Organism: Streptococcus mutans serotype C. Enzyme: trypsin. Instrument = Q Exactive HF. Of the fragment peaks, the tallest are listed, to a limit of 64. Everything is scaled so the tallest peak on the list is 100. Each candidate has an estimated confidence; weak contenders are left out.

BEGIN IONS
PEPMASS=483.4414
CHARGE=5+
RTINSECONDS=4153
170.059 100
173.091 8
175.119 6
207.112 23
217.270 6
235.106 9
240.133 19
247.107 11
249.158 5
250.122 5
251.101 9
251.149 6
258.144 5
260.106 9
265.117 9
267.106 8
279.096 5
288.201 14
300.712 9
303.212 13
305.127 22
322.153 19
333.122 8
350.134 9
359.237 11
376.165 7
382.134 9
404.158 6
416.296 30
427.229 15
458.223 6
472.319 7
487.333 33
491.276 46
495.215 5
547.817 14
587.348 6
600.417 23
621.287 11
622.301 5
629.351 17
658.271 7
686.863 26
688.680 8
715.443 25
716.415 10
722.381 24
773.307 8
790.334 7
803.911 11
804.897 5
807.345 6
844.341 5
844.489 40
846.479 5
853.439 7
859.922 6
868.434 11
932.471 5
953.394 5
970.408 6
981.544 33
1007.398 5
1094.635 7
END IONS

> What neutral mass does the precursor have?
2412.171 Da, from (m/z − 1.00728) × 5.

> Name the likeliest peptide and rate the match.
{"WYAEKEYADYLHEDLAIRK": 0.99}

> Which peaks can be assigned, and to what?
207.112 (internal YA-CO); 235.106 (internal YA); 240.133 (internal EK-H2O); 251.101 (internal DY-CO); 251.149 (internal LH); 258.144 (internal EK); 267.106 (internal HE); 279.096 (internal DY); 300.712 (y5++); 303.212 (y2); 322.153 (a2); 350.134 (internal YAD); 382.134 (internal HED); 416.296 (y3); 458.223 (internal AEKE); 487.333 (y4); 491.276 (y8++); 495.215 (internal LHED); 547.817 (y9++); 600.417 (y5); 629.351 (y10++); 686.863 (y11++); 688.680 (y17+++); 715.443 (y6); 722.381 (y12++); 790.334 (b6-NH3); 803.911 (y13++); 844.489 (y7); 859.922 (y14-NH3++); 868.434 (y14++); 953.394 (b7-NH3); 981.544 (y8); 1094.635 (y9)

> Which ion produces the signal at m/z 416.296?
It is y3 at m/z 416.296: the last 3 residues (IRK), charge 1+.

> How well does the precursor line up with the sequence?
The theoretical value, m/z 483.4423, yields a relative error of -1.8 ppm.